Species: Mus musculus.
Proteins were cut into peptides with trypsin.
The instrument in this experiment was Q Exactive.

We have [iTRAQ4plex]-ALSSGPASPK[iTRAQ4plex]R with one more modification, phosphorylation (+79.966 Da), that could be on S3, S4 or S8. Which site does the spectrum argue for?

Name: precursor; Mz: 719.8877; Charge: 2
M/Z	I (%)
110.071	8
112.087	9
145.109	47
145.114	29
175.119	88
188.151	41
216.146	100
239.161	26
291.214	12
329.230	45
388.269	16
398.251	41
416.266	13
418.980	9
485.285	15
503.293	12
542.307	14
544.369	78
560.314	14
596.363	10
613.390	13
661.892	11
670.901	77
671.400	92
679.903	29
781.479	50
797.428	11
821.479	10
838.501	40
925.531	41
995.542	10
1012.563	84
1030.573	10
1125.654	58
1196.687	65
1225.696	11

The ion evidence from b4 at 503.293 and b5 at 560.314 matches a modified S8 and not a modification on S4. b3 at 416.266, b4 at 503.293 and b5 at 560.314 can be explained by S8 but not by S3. Assigned site S8: [iTRAQ4plex]-ALSSGPAS[Phospho]PK[iTRAQ4plex]R.

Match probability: 99%
Explained peaks:
112.09 imm. R-NH3
145.11 cleaved tag
175.12 y1
188.15 a1
216.15 b1
329.23 b2
388.27 a3
398.25 b3-H2O
416.27 b3
485.29 b4-H2O
503.29 b4
542.31 b5-H2O
544.37 y3
560.31 b5
613.39 y4-H3PO4
670.90 parent-H3PO4++
671.40 parent-H3PO4++ isotope
781.48 y6-H3PO4
797.43 b8-H3PO4
838.50 y7-H3PO4
925.53 y8-H3PO4
1012.56 y9-H3PO4
1125.65 y10-H3PO4